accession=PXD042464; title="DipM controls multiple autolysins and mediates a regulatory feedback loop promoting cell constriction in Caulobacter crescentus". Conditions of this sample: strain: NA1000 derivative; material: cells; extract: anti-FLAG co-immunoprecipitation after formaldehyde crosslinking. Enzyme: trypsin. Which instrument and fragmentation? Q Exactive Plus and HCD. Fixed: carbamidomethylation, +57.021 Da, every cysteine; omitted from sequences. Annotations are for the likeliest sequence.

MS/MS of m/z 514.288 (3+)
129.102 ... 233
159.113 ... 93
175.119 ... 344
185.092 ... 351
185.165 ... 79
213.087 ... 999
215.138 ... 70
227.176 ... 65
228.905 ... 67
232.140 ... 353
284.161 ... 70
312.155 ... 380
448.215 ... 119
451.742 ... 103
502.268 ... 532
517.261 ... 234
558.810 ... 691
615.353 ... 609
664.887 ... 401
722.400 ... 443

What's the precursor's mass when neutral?
1539.842 Da, found by subtracting 1.00728 from the m/z and multiplying the difference by 3.

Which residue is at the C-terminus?
Arginine (R).

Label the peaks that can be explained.
y1+ (175.119); y2+ (232.140); y9++ (451.742); y10++ (502.268); y11++ (558.810); y12++ (615.353); y13++ (664.887); y14++ (722.400); b2+ (213.087); b3+ (312.155); a2+ (185.092); a3+ (284.161); internal LT (215.138); internal IL (227.176)

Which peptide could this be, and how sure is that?
#1 PDVILTGASGRIEGR (confidence 99%)

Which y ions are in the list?
y1, y2, y9, y10, y11, y12, y13 and y14.

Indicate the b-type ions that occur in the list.
b2 and b3.